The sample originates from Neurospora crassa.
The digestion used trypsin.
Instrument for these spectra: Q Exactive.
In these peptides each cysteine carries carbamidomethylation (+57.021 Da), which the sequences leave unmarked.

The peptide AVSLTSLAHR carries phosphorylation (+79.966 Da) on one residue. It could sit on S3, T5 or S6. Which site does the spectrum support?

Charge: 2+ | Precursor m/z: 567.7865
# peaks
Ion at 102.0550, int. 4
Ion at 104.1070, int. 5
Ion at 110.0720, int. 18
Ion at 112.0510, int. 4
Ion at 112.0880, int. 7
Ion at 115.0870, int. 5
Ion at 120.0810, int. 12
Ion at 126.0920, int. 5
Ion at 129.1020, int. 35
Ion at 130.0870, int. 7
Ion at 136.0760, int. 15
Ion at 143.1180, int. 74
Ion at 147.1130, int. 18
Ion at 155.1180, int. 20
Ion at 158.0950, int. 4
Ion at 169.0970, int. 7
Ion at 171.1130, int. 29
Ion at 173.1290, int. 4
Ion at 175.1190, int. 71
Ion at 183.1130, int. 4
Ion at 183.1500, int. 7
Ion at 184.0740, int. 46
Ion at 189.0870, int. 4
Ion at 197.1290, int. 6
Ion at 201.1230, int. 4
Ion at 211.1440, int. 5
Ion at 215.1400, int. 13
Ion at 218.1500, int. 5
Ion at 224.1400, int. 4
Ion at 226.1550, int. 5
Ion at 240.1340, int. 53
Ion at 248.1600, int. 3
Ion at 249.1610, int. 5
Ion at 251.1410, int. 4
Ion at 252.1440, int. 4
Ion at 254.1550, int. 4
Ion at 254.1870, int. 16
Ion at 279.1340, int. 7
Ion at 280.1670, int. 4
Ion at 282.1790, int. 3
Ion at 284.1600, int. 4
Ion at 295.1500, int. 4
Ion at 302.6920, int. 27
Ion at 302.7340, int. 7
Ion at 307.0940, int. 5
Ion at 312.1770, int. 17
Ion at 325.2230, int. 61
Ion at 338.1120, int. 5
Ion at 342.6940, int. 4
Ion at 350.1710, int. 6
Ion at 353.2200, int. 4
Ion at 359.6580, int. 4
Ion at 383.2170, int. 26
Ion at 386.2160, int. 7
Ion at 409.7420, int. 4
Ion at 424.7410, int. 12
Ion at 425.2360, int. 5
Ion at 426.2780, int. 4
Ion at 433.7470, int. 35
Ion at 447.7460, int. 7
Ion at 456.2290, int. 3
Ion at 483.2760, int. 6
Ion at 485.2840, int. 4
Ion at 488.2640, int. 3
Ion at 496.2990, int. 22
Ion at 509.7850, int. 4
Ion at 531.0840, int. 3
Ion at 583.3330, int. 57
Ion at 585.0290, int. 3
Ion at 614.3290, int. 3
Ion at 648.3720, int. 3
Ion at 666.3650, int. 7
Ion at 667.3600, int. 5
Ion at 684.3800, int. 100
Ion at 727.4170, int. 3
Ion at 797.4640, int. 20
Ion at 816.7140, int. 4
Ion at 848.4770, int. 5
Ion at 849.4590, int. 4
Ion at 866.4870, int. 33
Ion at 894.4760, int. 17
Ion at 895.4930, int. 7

What is seen for b3 at 338.1120, y6 at 684.3800 and y7 at 797.4640 fits S3 and does not fit T5. With the modification on S3 there is a fit to y5 at 583.3330, y6 at 684.3800 and y7 at 797.4640; with it on S6 there is not. The modification is placed on S3, which gives AVS[Phospho]LTSLAHR.

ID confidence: 99%
Peak assignments: y1 = 175.1190, y2 = 312.1770, y3 = 383.2170, y4 = 496.2990, y5 = 583.3330, y6 = 684.3800, y6++ = 342.6940, y7 = 797.4640, b2 = 171.1130, b3 = 338.1120, y1-NH3 = 158.0950, y2-NH3 = 295.1500, y6-H2O = 666.3650, y6-NH3 = 667.3600, y8-H3PO4 = 866.4870, y8-H3PO4++ = 433.7470, y9-H3PO4++ = 483.2760, b3-H3PO4 = 240.1340, b4-H3PO4 = 353.2200, a2 = 143.1180, internal SL-CO = 173.1290, internal SL-H2O = 183.1130, internal TS = 189.0870, internal LT-H2O = 197.1290, internal SL = 201.1230, internal LT = 215.1400, imm H = 110.0720, imm R-NH3 = 112.0880